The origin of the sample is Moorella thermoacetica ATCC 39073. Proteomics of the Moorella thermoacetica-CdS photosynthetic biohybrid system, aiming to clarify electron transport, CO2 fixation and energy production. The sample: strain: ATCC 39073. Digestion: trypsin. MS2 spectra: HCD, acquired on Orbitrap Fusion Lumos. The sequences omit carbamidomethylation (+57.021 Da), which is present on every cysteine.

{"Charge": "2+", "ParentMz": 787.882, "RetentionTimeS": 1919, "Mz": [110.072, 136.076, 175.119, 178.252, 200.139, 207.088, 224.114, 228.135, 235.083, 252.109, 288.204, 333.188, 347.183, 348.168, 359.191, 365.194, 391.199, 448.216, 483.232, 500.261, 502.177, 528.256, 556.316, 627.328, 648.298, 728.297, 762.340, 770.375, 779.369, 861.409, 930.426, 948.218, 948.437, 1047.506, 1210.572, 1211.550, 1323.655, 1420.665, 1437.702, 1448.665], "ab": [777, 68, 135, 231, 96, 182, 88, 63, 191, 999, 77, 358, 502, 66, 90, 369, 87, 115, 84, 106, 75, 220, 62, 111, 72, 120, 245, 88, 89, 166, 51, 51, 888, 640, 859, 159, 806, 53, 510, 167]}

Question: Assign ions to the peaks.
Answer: b2 at 252.109, y9 at 948.437, y11 at 1210.572, y12 at 1323.655, Imm-H at 110.072, y10 at 1047.506, y13 at 1437.702, b3-H2O at 347.183, b3 at 365.194, y3 at 333.188, y7 at 762.340, b4 at 528.256, b2-NH3 at 235.083, y8 at 861.409, y1 at 175.119, y4 at 448.216, b5 at 627.328, a4 at 500.261, int NL-CO at 200.139, precursor-NH3++ at 779.369, a2 at 224.114, int NLY at 391.199, y6 at 648.298, Imm-Y at 136.076, b3-NH3 at 348.168, int NL at 228.135, y13-NH3 at 1420.665, y9-H2O at 930.426

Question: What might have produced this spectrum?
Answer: HNLYVSVNAEDASR - 0.99

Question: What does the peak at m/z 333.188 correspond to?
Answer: m/z 333.188 is assigned as y3, that is, the last 3 residues (ASR), charge 1+.

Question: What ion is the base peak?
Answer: The ion observed at m/z 252.109 is b2. It represents the first 2 residues (HN), charge 1+.

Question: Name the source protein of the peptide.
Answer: Pyruvate carboxyltransferase (Moth_1938, Q2RH53), residues 128 to 141; it is shared, with other genes numbering 2.

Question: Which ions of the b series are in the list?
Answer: b2, b3, b4 and b5.